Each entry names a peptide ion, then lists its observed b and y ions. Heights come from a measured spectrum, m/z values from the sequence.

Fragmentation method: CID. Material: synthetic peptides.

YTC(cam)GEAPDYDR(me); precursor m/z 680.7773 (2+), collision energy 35
265.118   4 b2
304.162   3 y2
425.149   7 b3
467.225   45 y3
482.170   5 b4
548.722   100 y9(2+)
582.252   4 y4
599.246   12 y10(2+)
611.213   22 b5
750.342   74 y6
879.384   12 y7
894.330   4 b8
936.406   38 y8
1057.393   2 b9
1096.436   22 y9
1172.420   3 b10

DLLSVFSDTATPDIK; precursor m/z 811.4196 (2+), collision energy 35
260.197   10 y2
342.202   4 b3
375.224   2 y3
429.234   4 b4
472.277   100 y4
528.303   5 b5
573.324   50 y5
644.361   10 y6
675.371   10 b6
697.364   5 y13(2+)
745.409   10 y7
762.403   5 b7
860.436   16 y8
877.430   5 b8
947.468   28 y9
978.478   8 b9
1049.515   17 b10
1094.536   65 y10
1150.563   72 b11
1193.605   9 y11
1280.637   14 y12
1362.642   3 b13
1475.726   8 b14

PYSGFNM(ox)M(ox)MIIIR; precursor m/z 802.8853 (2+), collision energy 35
261.123   17 b2
288.203   26 y2
348.155   26 b3
401.287   61 y3
405.177   9 b4
514.371   43 y4
527.266   17 y8(2+)
552.245   30 b5
600.801   17 y9(2+)
629.311   22 y10(2+)
645.412   13 y5
666.288   52 b6
672.827   87 y11(2+)
754.359   30 y12(2+)
792.447   48 y6
813.324   13 b7
939.482   61 y7
1053.525   100 y8
1091.400   13 b9
1200.594   26 y9
1204.484   30 b10
1257.615   57 y10
1317.568   22 b11
1344.647   87 y11
1430.652   30 b12

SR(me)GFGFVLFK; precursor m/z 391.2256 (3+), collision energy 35
129.582   1 b2(2+)
147.113   3 y1
204.136   5 y3(2+)
231.627   2 b4(2+)
253.670   40 y4(2+)
260.137   3 b5(2+)
294.181   21 y2
327.205   21 y5(2+)
333.672   50 b6(2+)
355.715   11 y6(2+)
383.206   67 b7(2+)
407.265   100 y3
439.748   13 b8(2+)
462.246   10 b4
506.334   60 y4
513.282   4 b9(2+)
519.267   12 b5
653.402   5 y5
666.336   35 b6
710.424   6 y6
765.404   6 b7

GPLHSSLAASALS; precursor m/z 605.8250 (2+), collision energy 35
219.134   4 y2
377.203   4 y4
405.224   3 b4
448.240   4 y5
461.243   4 b10(2+)
472.246   2 y10(2+)
492.257   4 b5
496.762   30 b11(2+)
519.277   5 y6
528.788   1 y11(2+)
553.304   100 b12(2+)
577.314   24 y12(2+)
579.289   3 b6
692.373   5 b7
763.410   7 b8
806.425   2 y9
834.447   13 b9
921.479   6 b10
992.516   17 b11

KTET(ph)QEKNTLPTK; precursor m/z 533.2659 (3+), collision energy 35
229.652   2 y4(2+)
230.150   7 b2
248.160   6 y2
270.607   1 b4(2+)
280.176   2 y5(2+)
337.198   6 y6(2+)
345.213   84 y3
359.193   21 b3
399.157   1 b6(2+)
401.245   33 y7(2+)
458.297   24 y4
463.205   16 b7(2+)
465.766   12 y8(2+)
520.226   4 b8(2+)
540.207   4 b4
559.345   25 y5
570.750   15 b9(2+)
620.303   13 y10(2+)
627.292   46 b10(2+)
668.265   23 b5
673.388   76 y6
675.819   19 b11(2+)
684.824   9 y11(2+)
726.343   26 b12(2+)
735.348   100 y12(2+)
797.308   21 b6
801.483   7 y7
925.403   6 b7
930.525   2 y8
1058.584   1 y9
1253.577   2 b10

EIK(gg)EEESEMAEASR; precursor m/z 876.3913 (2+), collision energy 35
262.151   5 y2
333.188   24 y3
462.231   32 y4
485.272   21 b3
505.216   2 y9(2+)
533.268   40 y5
610.261   1 b9(2+)
614.314   4 b4
664.308   40 y6
710.301   1 b11(2+)
743.357   5 b5
755.328   100 y12(2+)
789.335   4 b13(2+)
793.351   24 y7
811.870   37 y13(2+)
880.383   9 y8
959.432   5 b7
1009.425   33 y9
1088.474   10 b8
1138.468   54 y10
1219.515   8 b9
1267.511   67 y11
1290.552   8 b10
1419.594   15 b11
1490.631   9 b12
1509.649   2 y12
1577.664   4 b13

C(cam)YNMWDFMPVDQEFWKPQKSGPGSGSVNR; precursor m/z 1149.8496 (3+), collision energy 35
438.144   14 b3
459.225   2 y10(2+)
475.262   2 y4
523.273   3 y11(2+)
532.284   3 y5
569.185   12 b4
587.302   2 y12(2+)
619.316   4 y6
635.829   19 y13(2+)
676.337   2 y7
699.876   11 y14(2+)
755.264   8 b5
773.390   11 y8
792.916   7 y15(2+)
830.411   12 y9
866.450   9 y16(2+)
870.291   10 b6
917.444   20 y10
930.971   9 y17(2+)
995.000   68 y18(2+)
1017.359   12 b7
1045.538   9 y11
1052.514   22 y19(2+)
1089.450   3 b16(2+)
1102.048   8 y20(2+)
1137.976   7 b17(2+)
1173.597   3 y12
1202.005   3 b18(2+)
1216.095   63 y22(2+)
1245.453   2 b9
1266.053   3 b19(2+)
1270.650   53 y13
1289.629   92 y23(2+)
1309.569   5 b20(2+)
1338.079   5 b21(2+)
1344.521   2 b10
1347.142   100 y24(2+)
1398.745   8 y14
1415.117   1 b23(2+)
1440.182   83 y25(2+)
1458.633   4 b24(2+)
1459.548   7 b11
1487.143   2 b25(2+)
1505.702   24 y26(2+)
1530.659   2 b26(2+)
1562.724   24 y27(2+)
1580.193   1 b27(2+)
1584.824   4 y15
1587.607   2 b12
1637.215   2 b28(2+)
1716.649   1 b13
1731.893   3 y16
1860.935   2 y17
1988.994   2 y18